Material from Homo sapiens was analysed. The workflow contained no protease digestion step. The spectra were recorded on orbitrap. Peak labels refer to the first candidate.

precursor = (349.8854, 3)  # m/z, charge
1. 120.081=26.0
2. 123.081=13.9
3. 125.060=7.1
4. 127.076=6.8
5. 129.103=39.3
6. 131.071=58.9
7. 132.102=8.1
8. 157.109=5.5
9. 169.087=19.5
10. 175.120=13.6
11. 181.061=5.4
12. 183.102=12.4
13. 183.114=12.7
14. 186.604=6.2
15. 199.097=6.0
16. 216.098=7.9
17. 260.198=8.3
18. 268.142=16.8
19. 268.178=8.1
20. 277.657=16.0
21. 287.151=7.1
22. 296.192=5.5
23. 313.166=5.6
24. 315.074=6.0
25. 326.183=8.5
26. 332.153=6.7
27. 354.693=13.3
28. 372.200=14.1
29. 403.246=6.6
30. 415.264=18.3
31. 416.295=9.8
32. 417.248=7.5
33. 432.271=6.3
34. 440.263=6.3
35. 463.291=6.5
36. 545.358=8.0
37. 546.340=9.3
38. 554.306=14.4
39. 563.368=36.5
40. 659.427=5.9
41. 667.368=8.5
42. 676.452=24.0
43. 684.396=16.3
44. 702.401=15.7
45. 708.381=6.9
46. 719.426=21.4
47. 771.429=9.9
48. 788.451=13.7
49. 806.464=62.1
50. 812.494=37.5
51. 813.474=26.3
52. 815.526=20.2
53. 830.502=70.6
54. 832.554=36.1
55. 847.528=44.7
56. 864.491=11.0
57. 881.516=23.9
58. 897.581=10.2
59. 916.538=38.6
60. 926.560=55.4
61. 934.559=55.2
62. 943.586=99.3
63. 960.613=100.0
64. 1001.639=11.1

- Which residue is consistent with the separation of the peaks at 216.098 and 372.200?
  The two peaks differ by 156.102; this matches arginine (R), residue mass 156.101.

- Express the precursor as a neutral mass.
  Applying (m/z − 1.00728) × 3 yields 1046.634 Da.

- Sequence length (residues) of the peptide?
  8 residues in total.

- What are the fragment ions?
  120.081 → Imm-F
132.102 → y1+
186.604 → b3++
216.098 → b2+
260.198 → y2+
372.200 → b3+
416.295 → y3+
432.271 → internal FRK
545.358 → y4-H2O+
546.340 → y4-NH3+
563.368 → y4+
659.427 → y5-NH3+
676.452 → y5+
771.429 → b6-NH3+
788.451 → b6+
815.526 → y6-NH3+
832.554 → y6+
943.586 → y7-NH3+
960.613 → y7+

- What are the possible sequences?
  * SQRLFRKI, 0.99

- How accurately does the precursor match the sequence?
  The error is -0.5 ppm, given a calculated m/z of 349.8856.

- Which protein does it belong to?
  Inositol hexakisphosphate and diphosphoinositol-pentakisphosphate kinase 1 (PPIP5K1, Q6PFW1), residues 219 to 226 (other genes whose proteins hold it: 1).

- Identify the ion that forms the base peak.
  m/z 960.613 is identified as y7+, representing the last 7 residues (QRLFRKI), charge 1+.